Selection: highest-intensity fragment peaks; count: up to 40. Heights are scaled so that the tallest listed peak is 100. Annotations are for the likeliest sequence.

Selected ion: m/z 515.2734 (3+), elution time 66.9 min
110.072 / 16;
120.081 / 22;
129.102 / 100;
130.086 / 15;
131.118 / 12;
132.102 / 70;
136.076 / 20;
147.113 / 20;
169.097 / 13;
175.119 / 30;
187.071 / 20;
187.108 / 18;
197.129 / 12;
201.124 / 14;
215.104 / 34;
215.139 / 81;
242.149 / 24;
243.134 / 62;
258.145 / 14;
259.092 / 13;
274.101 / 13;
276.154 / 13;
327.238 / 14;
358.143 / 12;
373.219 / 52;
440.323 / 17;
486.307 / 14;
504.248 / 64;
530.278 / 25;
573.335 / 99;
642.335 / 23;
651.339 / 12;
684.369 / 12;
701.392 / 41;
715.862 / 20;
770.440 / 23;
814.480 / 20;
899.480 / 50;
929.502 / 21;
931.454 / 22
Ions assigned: y1 +K 147.113, y2 +E 276.154, y4 +PM 504.248, y8 931.454, y9++ +K 530.278, y11++ +EI 651.339, y12++ +E 715.862, b2 +LE 243.134, y1-H2O 129.102, y1-NH3 130.086, y2-H2O 258.145, y11-H2O++ 642.335, a2 215.139, int. PME 358.143
Candidate peptides: {"LEEIKADLQPMEK": "99%"}
Modified residues: none
Elemental formula: C67H114N16O23S
Theoretical neutral mass: 1542.7963 Da
Intensity explained: 41%
Backbone bonds with an ion: 7 of 12
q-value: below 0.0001
Order taken from the database: E3-I4, A6-Q9, P10-M11
Probably mixed in: VDLQSLPTR (2+), giving y1 175.119, b2 215.104, y3 373.219, y4 486.307, y5 573.335, y6 701.392, y7 814.480, y8 929.502

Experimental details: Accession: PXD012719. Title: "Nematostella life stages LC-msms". The analysed material came from Nematostella vectensis. Protease for the digest: trypsin. Mass spectrometer Q Exactive, fragmentation HCD.